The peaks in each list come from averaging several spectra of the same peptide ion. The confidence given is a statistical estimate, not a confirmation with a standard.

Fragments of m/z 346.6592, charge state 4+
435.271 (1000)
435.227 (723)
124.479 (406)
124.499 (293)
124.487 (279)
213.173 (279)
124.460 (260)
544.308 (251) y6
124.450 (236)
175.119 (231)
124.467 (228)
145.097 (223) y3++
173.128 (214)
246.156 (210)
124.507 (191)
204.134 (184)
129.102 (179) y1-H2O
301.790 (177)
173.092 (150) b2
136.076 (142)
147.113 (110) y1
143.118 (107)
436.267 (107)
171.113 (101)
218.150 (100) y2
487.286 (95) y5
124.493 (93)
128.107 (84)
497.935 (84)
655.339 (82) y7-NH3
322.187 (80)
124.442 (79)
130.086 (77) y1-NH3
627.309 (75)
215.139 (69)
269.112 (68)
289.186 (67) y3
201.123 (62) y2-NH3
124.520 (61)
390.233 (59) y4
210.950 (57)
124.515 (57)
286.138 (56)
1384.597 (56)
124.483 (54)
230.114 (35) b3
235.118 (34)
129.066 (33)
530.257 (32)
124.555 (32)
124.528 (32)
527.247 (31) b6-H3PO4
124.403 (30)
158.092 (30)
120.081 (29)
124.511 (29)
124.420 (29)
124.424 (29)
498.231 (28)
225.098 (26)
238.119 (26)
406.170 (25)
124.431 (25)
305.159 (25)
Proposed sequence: TAGLDS[Phospho]SQGPTAAK
Conf.: 60%
Alternatives: TAGLDSS[Phospho]QGPTAAK - 40%
The site of the modification is ambiguous.
Organism: Escherichia coli

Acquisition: The sample was obtained from Escherichia coli. Dissociation method: HCD.